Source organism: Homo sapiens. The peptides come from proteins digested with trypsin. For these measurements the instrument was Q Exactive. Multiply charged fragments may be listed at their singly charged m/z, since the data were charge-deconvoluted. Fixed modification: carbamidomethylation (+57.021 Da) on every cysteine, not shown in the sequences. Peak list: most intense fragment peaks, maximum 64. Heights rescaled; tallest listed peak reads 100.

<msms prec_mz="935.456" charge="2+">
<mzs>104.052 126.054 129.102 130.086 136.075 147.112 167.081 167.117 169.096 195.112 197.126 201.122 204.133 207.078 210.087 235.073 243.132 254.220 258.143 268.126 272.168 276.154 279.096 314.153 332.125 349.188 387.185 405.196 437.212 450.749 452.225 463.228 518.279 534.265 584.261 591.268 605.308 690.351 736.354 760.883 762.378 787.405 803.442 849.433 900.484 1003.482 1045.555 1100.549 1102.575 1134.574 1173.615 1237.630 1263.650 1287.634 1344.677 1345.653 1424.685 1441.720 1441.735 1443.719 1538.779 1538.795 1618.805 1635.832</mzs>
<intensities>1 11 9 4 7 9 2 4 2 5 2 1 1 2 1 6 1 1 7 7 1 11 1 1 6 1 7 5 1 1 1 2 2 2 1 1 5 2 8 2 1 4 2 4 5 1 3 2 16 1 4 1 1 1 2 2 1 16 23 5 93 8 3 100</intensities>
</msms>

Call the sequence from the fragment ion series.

The precursor m/z of 935.456 at charge 2+ translates to a neutral mass of 1868.897 Da.

y series, read from the C-terminus, beginning at water plus a proton (19.018):
y1 147.112: +128.094 = K
y2 276.154: +129.042 = E
y3 405.196: +129.042 = E
y4 518.279: +113.083 = L/I
y5 605.308: +87.029 = S
y6 736.354: +131.046 = M
y7 849.433: +113.079 = L/I
y9 1045.555: +196.122 = a gap, perhaps P + V
y10 1102.575: +57.020 = G
y11 1173.615: +71.040 = A
y13 1344.677: +171.062 = a gap, perhaps G + N
y14 1441.735: +97.058 = P
y15 1538.795: +97.060 = P
y16 1635.832: +97.037 = P
The gap from the last y ion to the whole peptide (MH+) is 234.07, which corresponds to a gap, perhaps M(+15.99) + S

Reading the b ions from the N-terminus, with a proton (1.007) as the start:
b2 235.073: +234.066 = a gap, perhaps M(+15.99) + S
b3 332.125: +97.052 = P

Reading, N- to C-terminus: {234.066}PPP{171.062}AG{196.122}LMSLEEK (unresolved stretches are given as masses). Read L as L or I.

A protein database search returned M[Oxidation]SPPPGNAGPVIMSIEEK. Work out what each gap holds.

Gap 234.066 -> M[Oxidation]S (234.067)
Gap 171.062 -> GN (171.064)
Gap 196.122 -> PV (196.121)
Peptide mass: 1868.901 Da (calculated).

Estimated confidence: 99%
Peak annotations:
104.052 Imm-M
129.102 y_1-H2O
130.086 y_1-NH3
147.112 y_1
167.117 internal PP-CO
195.112 internal PP
197.126 internal PV
201.122 internal SI
207.078 a_2
235.073 b_2
243.132 internal IE
258.143 y_2-H2O
268.126 b_3-CH4SO
276.154 y_2
332.125 b_3
349.188 internal PPPG
387.185 y_3-H2O
405.196 y_3
437.212 internal PPGNA
463.228 internal PPPGN
518.279 y_4
534.265 internal PPPGNA
605.308 y_5
736.354 y_6
760.883 y_15-H2O++
849.433 y_7
1045.555 y_9
1102.575 y_10
1173.615 y_11
1344.677 y_13
1441.735 y_14
1538.795 y_15
1618.805 y_16-NH3
1635.832 y_16